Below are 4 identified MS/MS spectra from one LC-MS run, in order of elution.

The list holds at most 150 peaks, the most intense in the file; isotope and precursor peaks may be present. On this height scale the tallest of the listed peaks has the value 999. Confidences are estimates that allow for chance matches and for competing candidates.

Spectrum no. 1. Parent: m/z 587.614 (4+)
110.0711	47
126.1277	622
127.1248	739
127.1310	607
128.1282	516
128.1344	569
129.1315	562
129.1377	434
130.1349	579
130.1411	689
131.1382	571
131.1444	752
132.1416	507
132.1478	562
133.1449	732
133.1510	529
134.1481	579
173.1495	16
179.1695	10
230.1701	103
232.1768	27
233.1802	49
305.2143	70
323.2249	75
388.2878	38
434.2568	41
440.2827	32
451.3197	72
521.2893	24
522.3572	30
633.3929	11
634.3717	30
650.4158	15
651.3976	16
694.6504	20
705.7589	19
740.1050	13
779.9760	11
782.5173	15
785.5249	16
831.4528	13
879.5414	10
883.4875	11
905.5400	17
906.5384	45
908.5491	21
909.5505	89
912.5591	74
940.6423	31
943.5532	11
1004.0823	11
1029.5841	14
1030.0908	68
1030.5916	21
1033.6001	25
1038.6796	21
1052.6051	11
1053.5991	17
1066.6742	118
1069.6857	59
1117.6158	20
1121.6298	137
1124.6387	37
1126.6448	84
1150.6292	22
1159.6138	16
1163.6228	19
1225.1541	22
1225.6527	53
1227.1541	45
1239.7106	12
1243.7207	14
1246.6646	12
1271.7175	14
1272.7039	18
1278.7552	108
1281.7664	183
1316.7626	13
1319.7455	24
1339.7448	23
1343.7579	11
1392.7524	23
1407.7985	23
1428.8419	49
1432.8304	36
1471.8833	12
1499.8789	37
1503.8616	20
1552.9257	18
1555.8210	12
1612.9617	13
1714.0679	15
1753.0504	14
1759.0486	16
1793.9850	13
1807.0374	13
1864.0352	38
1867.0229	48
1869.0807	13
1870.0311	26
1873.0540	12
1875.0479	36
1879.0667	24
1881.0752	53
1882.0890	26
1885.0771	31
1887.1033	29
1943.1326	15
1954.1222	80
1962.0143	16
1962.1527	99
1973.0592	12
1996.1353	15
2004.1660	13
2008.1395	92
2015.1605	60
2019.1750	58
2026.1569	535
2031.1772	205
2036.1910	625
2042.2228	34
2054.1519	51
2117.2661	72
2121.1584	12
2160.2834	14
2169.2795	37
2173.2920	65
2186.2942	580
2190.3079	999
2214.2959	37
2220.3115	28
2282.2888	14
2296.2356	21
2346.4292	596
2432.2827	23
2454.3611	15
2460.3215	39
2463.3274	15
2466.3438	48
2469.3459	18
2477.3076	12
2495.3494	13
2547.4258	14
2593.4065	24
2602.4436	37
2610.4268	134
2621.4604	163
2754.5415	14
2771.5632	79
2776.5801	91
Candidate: [+304.2071]-ESLK[+304.2071]PDEGK[+304.2071]K[+304.2071] (90%)
Monoisotopic mass: 2346.4265 Da
Share of listed intensity explained: 58%
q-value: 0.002
Species: Rattus norvegicus
Measured neutral mass: 2346.427 Da
Termini: one end was not made by the enzyme
Peaks accounted for:
y1 451.32
y3 940.64
y4 1069.69
y6 1281.77
y7 1714.07
b1 434.26
b2 521.29
b3 634.37
b4 1066.67
b6 1278.76
b7 1407.80
a4 1038.68
whole tag 305.21
reporter 126.13
reporter 127.12
reporter 127.13
reporter 128.13
reporter 128.13
reporter 129.13
reporter 129.14
reporter 130.13
reporter 130.14
reporter 131.14
reporter 131.14
reporter 132.14
reporter 132.15
reporter 133.14
reporter 133.15
reporter 134.15

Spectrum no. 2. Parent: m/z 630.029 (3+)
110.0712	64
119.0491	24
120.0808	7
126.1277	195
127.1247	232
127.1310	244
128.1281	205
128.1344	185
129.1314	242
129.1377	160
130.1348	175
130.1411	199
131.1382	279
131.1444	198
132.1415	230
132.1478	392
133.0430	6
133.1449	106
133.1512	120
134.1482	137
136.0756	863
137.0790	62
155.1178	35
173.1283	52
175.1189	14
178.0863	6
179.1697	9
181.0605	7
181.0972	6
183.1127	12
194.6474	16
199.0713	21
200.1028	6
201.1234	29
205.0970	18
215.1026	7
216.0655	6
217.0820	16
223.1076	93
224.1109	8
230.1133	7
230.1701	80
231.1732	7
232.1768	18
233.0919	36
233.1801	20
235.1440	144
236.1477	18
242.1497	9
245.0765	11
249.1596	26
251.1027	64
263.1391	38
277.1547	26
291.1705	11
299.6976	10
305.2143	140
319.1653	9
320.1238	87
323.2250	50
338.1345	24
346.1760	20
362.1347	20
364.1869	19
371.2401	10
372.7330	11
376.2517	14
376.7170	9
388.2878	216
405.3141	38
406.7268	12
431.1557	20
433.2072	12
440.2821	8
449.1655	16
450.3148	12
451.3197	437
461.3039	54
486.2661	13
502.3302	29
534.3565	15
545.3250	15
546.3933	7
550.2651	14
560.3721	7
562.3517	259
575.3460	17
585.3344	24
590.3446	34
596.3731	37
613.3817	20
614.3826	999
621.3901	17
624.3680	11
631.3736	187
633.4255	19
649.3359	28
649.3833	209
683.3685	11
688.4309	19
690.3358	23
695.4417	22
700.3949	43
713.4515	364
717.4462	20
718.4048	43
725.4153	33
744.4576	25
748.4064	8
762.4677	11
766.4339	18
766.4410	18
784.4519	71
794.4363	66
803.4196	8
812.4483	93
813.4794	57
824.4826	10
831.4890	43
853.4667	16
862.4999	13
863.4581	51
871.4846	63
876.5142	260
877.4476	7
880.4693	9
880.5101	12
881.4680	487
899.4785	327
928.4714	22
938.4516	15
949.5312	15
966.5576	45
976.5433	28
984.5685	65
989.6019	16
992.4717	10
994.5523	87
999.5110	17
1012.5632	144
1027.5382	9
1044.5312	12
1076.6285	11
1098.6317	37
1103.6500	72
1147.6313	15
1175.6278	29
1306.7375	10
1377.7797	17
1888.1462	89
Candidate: K[+304.2071]ESYSIYVYK[+304.2071] (95%)
Monoisotopic mass: 1887.0639 Da
Share of listed intensity explained: 81%
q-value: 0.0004
Measured neutral mass: 1887.065 Da
Peaks accounted for:
y1 451.32
y2 614.38
y3 713.45
y4 876.51
y5 989.60
y6 1076.63
b2 562.35
b3 649.38
b4 812.45
b4²⁺ 406.73
b5 899.48
b6 1012.56
b7 1175.63
y2-H2O 596.37
y3-H2O 695.44
b2-NH3 545.33
b4-H2O 794.44
b5-H2O 881.47
b6-H2O 994.55
a1 405.31
a2 534.36
a3 621.39
a4 784.45
a5 871.48
a6 984.57
a7 1147.63
internal-SI-CO 173.13
internal-SI-H2O 183.11
internal-ES-H2O 199.07
internal-SI 201.12
internal-ES 217.08
internal-SY-CO 223.11
internal-SY-H2O 233.09
internal-YV-CO 235.14
internal-IY-CO 249.16
internal-SY 251.10
internal-YV 263.14
internal-IY 277.15
internal-SYS-H2O 320.12
internal-SYS 338.13
internal-YSI-H2O 346.18
internal-YSI 364.19
imm. Y 136.08
whole tag 305.21
reporter 126.13
reporter 127.12
reporter 127.13
reporter 128.13
reporter 128.13
reporter 129.13
reporter 129.14
reporter 130.13
reporter 130.14
reporter 131.14
reporter 131.14
reporter 132.14
reporter 132.15
reporter 133.14
reporter 133.15
reporter 134.15
imm. Y isotope 137.08
internal-SY-CO isotope 224.11
internal-YV-CO isotope 236.15

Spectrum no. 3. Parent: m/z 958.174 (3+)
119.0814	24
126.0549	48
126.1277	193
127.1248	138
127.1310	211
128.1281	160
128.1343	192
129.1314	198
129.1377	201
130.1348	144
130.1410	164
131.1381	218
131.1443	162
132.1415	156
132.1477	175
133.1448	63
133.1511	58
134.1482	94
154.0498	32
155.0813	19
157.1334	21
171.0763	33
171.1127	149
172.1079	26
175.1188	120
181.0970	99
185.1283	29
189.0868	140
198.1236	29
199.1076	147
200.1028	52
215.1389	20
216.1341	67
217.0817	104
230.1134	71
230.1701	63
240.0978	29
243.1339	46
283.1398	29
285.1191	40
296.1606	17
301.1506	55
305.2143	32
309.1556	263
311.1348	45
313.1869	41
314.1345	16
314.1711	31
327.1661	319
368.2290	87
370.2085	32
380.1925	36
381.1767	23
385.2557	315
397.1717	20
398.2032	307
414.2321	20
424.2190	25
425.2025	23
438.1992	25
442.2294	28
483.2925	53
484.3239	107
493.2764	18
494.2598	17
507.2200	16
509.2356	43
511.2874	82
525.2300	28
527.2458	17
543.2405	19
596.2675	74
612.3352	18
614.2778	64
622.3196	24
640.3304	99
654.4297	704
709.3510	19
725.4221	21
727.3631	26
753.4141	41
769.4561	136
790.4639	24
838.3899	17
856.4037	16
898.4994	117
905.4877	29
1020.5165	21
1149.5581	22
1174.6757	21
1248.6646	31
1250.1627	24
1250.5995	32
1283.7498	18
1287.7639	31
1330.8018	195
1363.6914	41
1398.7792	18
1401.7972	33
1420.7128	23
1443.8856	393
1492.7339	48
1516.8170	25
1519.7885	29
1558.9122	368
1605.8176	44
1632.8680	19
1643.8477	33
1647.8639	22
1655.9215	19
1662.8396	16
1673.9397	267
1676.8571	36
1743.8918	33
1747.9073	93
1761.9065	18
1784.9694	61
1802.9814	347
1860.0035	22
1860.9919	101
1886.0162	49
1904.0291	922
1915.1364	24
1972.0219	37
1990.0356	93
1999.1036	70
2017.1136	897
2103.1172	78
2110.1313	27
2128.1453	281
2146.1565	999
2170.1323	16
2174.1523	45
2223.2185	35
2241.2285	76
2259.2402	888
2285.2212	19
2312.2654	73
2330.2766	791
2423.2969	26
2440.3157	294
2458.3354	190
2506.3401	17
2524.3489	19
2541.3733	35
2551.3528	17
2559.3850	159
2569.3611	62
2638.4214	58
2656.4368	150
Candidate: SEPTQALELTEDDIK[+304.2071]EDGIVPLR (99%)
Monoisotopic mass: 2871.5038 Da
Share of listed intensity explained: 86%
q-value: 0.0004
Species: Rattus norvegicus
Measured neutral mass: 2871.500 Da
Peaks accounted for:
y1 175.12
y3 385.26
y4 484.32
y6 654.43
y7 769.46
y8 898.50
y9 1330.80
y10 1443.89
y11 1558.91
y12 1673.94
y13 1802.98
y14 1904.03
y15 2017.11
y16 2146.16
y17 2259.24
y18 2330.28
y19 2458.34
y20 2559.39
y21 2656.44
b2 217.08
b3 314.13
b5 543.24
b6 614.28
b7 727.36
b8 856.40
y3-NH3 368.23
y12-H2O 1655.92
y13-H2O 1784.97
y14-H2O 1886.02
y15-H2O 1999.10
y16-H2O 2128.15
y17-H2O 2241.23
y18-H2O 2312.27
y19-H2O 2440.32
y20-H2O 2541.37
y21-H2O 2638.42
b4-H2O 397.17
b5-H2O 525.23
b6-H2O 596.27
b7-H2O 709.35
b8-H2O 838.39
a2 189.09
internal-AL-CO 157.13
internal-GI 171.11
internal-QA-CO 172.11
internal-PT-H2O 181.10
internal-AL 185.13
internal-PT 199.11
internal-QA 200.10
internal-LT 215.14
internal-TQ 230.11
internal-LE 243.13
internal-TQA-H2O 283.14
internal-ALE-H2O 296.16
internal-TQA 301.15
internal-PTQ-H2O 309.16
internal-QAL 313.19
internal-ALE 314.17
internal-PTQ 327.17
internal-PTQA 398.20
internal-TQAL 414.23
internal-QALE 442.23
internal-PTQAL 511.29
internal-PTQALE 640.33
internal-DIK[+304.2071]E 790.46
whole tag 305.21
reporter 126.13
reporter 127.12
reporter 127.13
reporter 128.13
reporter 128.13
reporter 129.13
reporter 129.14
reporter 130.13
reporter 130.14
reporter 131.14
reporter 131.14
reporter 132.14
reporter 132.15
reporter 133.14
reporter 133.15
reporter 134.15

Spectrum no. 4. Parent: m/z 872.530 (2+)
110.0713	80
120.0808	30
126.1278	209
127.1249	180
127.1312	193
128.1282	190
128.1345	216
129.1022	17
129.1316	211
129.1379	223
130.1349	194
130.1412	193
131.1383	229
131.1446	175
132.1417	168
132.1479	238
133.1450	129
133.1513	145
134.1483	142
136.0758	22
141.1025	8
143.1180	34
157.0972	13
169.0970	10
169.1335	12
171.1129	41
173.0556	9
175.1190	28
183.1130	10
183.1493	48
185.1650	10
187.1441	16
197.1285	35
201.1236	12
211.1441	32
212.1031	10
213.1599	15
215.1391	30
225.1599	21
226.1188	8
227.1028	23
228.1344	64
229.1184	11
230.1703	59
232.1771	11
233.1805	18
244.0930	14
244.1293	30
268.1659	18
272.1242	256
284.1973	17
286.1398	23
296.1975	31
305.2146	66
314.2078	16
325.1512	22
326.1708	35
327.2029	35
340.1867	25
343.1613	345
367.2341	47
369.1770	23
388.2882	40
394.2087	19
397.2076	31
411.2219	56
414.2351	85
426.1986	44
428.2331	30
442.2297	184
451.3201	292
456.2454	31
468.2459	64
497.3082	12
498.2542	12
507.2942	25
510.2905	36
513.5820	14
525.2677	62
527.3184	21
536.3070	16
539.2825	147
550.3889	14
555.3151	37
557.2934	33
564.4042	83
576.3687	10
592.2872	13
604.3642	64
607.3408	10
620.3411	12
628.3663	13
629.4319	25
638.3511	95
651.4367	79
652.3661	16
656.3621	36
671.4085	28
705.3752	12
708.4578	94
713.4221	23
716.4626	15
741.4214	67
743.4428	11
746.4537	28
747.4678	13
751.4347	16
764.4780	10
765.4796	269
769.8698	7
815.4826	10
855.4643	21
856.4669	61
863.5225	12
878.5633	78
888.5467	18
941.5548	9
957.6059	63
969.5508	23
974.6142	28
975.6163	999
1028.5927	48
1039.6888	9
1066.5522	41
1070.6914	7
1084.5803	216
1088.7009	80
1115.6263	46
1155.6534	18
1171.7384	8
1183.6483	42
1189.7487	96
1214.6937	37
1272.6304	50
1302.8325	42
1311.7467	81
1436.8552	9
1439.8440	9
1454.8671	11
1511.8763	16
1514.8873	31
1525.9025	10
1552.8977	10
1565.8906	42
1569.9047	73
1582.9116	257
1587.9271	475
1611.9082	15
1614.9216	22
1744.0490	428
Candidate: DGVAVITLPLGGSIK[+304.2071] (99%)
Monoisotopic mass: 1743.0467 Da
Share of listed intensity explained: 69%
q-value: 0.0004
Species: Rattus norvegicus
Measured neutral mass: 1743.045 Da
Peaks accounted for:
y1 451.32
y2 564.40
y3 651.44
y4 708.46
y5 765.48
y6 878.56
y7 975.62
y8 1088.70
y9 1189.75
y10 1302.83
b2 173.06
b3 272.12
b4 343.16
b5 442.23
b6 555.32
b7 656.36
y5-H2O 747.47
y7-H2O 957.61
y8-H2O 1070.69
y9-H2O 1171.74
b4-H2O 325.15
b7-H2O 638.35
b8-H2O 751.43
a3 244.13
a5 414.24
a6 527.32
a7 628.37
precursor-H2O²⁺ 863.52
precursor 1744.05
internal-GV-CO 129.10
internal-VA-CO 143.12
internal-GV 157.10
internal-VA 171.11
internal-SI-H2O 183.11
internal-LP-CO 183.15
internal-VI-CO 185.17
internal-IT-CO 187.14
internal-IT-H2O 197.13
internal-SI 201.12
internal-LP 211.14
internal-VI 213.16
internal-IT 215.14
internal-GVA 228.13
internal-PLG 268.17
internal-AVI 284.20
internal-VIT-H2O 296.20
internal-VIT 314.21
internal-GVAV 327.20
whole tag 305.21
reporter 126.13
reporter 127.12
reporter 127.13
reporter 128.13
reporter 128.13
reporter 129.13
reporter 129.14
reporter 130.13
reporter 130.14
reporter 131.14
reporter 131.14
reporter 132.14
reporter 132.15
reporter 133.15
reporter 133.15
reporter 134.15

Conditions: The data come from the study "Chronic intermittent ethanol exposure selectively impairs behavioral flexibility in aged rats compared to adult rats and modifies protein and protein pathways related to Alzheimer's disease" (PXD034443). The sample was sourced from Rattus norvegicus. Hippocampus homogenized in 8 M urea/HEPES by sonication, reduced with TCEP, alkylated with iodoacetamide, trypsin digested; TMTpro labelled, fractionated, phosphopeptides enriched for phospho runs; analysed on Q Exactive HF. The sample: material: hippocampus; time: young adult (8 weeks old at start); tmt mix: ethanol gavage and water gavage rats; fraction: 7. The peptides result from digestion with trypsin. Which instrument? Q Exactive HF.